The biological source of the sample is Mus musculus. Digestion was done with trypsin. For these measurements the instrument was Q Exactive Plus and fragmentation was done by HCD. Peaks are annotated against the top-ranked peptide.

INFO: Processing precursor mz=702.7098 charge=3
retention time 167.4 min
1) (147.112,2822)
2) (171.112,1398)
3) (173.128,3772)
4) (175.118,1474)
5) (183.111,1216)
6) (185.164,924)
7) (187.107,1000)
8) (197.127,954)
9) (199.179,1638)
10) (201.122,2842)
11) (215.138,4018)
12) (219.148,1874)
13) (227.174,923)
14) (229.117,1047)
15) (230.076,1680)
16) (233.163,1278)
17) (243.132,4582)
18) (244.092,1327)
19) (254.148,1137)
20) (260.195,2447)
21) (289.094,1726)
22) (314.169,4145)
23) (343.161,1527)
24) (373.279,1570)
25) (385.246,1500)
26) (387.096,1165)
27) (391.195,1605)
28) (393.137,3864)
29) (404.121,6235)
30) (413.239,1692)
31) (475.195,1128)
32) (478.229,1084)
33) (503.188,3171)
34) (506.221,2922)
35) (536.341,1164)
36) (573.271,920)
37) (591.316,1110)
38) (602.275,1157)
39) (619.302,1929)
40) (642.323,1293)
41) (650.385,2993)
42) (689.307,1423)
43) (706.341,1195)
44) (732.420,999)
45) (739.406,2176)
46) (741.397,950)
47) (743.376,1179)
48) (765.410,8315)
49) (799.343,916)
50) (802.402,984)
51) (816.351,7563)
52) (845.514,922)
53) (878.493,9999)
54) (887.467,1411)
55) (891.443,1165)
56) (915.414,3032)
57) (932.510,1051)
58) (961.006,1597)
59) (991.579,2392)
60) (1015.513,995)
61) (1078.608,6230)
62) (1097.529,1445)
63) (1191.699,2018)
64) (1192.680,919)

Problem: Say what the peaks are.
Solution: {"147.112": "y1 +K", "260.195": "y2 +I", "373.279": "y3 +L", "536.341": "y4 +Y", "650.385": "y5 +N", "765.410": "y6 +D", "878.493": "y7 +L", "991.579": "y8 +L", "1078.608": "y9 +S", "1191.699": "y10 +L", "243.132": "b2 +LE", "314.169": "b3 +A", "413.239": "b4 +V", "573.271": "b5 +C(cam)", "816.351": "b7 +QD", "915.414": "b8 +V", "1097.529": "b10-H2O", "215.138": "a2", "171.112": "int. AV", "173.128": "int. LS-CO", "183.111": "int. LS-H2O", "199.179": "int. LL-CO", "201.122": "int. LS", "227.174": "int. LL", "229.117": "int. LD", "230.076": "int. DN", "244.092": "int. QD", "289.094": "int. C(cam)Q", "343.161": "int. QDV", "391.195": "int. NYL", "393.137": "int. DNY", "404.121": "int. C(cam)QD", "503.188": "int. VC(cam)QD", "506.221": "int. LDNY"}

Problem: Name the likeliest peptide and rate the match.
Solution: LEAVC(cam)QDVLSLLDNYLIK 0.99

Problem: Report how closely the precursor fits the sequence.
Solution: The error is -0.1 ppm, given a calculated m/z of 702.7099.

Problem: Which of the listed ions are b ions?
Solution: b2, b3, b4, b5, b7 and b8.

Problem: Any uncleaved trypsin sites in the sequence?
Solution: There are none.